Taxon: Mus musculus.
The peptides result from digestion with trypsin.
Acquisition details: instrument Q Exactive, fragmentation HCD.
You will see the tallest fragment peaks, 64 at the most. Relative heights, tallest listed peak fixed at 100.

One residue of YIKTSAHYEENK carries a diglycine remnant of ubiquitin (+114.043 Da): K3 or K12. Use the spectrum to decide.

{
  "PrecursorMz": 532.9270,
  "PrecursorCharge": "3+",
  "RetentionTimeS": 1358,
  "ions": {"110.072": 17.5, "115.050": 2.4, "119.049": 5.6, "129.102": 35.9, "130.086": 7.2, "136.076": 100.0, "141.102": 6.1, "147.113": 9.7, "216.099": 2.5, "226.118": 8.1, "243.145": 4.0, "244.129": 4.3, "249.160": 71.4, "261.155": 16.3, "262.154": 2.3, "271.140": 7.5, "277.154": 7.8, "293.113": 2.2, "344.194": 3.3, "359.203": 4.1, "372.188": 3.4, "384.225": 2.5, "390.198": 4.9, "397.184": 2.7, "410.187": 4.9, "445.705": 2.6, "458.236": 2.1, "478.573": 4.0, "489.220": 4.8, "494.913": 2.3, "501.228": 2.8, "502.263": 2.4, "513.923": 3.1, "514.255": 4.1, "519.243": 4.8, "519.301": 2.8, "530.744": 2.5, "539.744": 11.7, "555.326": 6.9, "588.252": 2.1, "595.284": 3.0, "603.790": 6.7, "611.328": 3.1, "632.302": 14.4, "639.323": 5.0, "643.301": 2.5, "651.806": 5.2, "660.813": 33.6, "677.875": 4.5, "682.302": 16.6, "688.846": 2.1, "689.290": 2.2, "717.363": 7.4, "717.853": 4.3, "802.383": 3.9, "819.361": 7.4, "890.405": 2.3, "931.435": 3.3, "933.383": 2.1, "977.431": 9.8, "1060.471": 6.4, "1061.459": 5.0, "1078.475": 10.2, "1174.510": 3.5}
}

Modification at K3 explains y9^2+ at 539.744, y5 at 682.302 and y9 at 1078.475; modification at K12 does not. K3 is the site: YIK(gg)TSAHYEENK.

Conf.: 0.99
Annotated peaks: H immonium 110.072; y1-H2O 129.102; y1-NH3 130.086; Y immonium 136.076; y1 147.113; y2-H2O 243.145; y2-NH3 244.129; a2 249.160; y2 261.155; b2 277.154; int YE 293.113; int K(gg)T 344.194; y3-H2O 372.188; y3 390.198; int TSAH 397.184; y6^2+ 410.187; y7^2+ 445.705; b7^2+ 458.236; y11^3+ 478.573; y8^2+ 489.220; y4-H2O 501.228; b3-NH3 502.263; y4 519.243; y9-H2O^2+ 530.744; y9^2+ 539.744; b9-H2O^2+ 595.284; y10-H2O^2+ 651.806; y10^2+ 660.813; y5 682.302; y11^2+ 717.363; y6 819.361; y7 890.405; y8 977.431; y9-H2O 1060.471; y9-NH3 1061.459; y9 1078.475